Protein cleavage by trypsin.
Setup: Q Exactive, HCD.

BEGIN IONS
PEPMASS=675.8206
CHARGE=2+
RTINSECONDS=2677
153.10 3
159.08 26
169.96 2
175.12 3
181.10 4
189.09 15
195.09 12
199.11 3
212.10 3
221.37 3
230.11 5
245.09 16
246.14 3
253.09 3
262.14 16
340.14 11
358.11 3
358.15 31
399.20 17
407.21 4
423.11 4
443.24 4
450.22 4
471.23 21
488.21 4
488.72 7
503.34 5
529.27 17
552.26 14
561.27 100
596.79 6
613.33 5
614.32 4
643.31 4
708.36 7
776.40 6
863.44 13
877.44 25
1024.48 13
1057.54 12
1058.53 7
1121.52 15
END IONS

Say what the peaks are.
262.14  y2
399.20  y3
613.33  y5
776.40  y6
877.44  y7
1024.48  y8
1121.52  y9
561.27  y9 2+
596.79  y10 2+
159.08  b2
230.11  b3
529.27  y9-CH4SO 2+
552.26  y9-H2O 2+
212.10  b3-H2O
245.09  int. PM(ox)
253.09  int. HD

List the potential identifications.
{"TGAPM(ox)TYTIHDK": 0.99}